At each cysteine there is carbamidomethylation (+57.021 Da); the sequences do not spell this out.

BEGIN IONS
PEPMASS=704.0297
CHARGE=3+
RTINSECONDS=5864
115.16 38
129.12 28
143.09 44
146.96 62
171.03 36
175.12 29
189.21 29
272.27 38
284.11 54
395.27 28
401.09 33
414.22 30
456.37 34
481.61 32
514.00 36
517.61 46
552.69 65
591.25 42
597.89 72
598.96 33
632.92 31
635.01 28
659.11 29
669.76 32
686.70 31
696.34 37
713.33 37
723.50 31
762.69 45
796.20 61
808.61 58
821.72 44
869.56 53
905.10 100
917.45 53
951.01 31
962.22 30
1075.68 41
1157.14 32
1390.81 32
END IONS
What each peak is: 129.12 is y1-H2O | 146.96 is y1 | 189.21 is b2 | 696.34 is y12^2 | 723.50 is b14-H2O^2 | 762.69 is y6 | 796.20 is y14^2 | 905.10 is y16^2 | 1075.68 is y9 | 1390.81 is y12
Suggested sequence: TSIAFTVADELEADWSKVK [99%]
Monoisotopic mass: 2109.0630 Da
Mass error: +2.0 ppm
Observed mass: 2109.067 Da
Order taken from the database: T1-S2, A4-F5, T6-V7, A8-E10, L11-A13, D14-V18

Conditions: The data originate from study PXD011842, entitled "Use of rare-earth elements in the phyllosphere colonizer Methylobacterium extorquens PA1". The sample under study is from Methylorubrum extorquens PA1. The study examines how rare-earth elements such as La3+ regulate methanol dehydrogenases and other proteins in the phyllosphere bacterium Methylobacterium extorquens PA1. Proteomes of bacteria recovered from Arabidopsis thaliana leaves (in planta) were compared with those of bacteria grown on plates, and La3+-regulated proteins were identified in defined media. Experimental condition: strain: PA1; material: bacterial cells. Digestion protease: trypsin. Instrument used: Orbitrap Fusion. Fragmentation used: HCD. MS2 resolution: low (0.5 m/z tolerance).